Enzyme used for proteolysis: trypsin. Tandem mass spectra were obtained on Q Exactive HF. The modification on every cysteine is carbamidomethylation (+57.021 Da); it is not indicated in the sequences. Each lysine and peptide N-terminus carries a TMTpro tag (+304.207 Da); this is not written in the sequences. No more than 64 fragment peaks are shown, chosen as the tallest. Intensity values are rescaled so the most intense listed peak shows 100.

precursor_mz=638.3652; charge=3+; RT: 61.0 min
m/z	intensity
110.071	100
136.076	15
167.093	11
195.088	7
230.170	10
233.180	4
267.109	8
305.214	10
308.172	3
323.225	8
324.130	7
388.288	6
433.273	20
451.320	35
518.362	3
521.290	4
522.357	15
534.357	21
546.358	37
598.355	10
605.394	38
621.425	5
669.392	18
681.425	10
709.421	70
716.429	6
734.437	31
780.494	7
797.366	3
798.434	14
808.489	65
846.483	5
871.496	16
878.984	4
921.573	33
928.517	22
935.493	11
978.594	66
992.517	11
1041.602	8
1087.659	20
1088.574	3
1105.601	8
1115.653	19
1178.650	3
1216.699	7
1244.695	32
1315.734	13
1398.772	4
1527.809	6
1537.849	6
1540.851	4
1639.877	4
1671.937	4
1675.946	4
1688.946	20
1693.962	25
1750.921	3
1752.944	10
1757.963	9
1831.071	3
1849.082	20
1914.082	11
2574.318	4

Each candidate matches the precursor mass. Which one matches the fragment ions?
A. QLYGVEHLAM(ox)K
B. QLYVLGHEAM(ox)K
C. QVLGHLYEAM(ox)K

It's B: QLYVLGHEAM(ox)K. Ion matches (b and y): 8 for A, 16 for B and 8 for C.

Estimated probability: 99%
Peak annotations:
110.071  H immonium
136.076  Y immonium
167.093  GH-CO internal
195.088  GH internal
267.109  HE internal
305.214  whole tag
308.172  LGH internal
324.130  GHE internal
433.273  b1
451.320  y1
518.362  a2
534.357  y2-CH4SO
546.358  b2
598.355  y2
605.394  y3-CH4SO
669.392  y3
681.425  a3
709.421  b3
734.437  y4-CH4SO
780.494  a4
798.434  y4
808.489  b4
871.496  y5-CH4SO
921.573  b5
928.517  y6-CH4SO
935.493  y5
978.594  b6
992.517  y6
1041.602  y7-CH4SO
1087.659  a7
1088.574  y7-NH3
1105.601  y7
1115.653  b7
1216.699  a8
1244.695  b8
1315.734  b9
1398.772  b10-CH4SO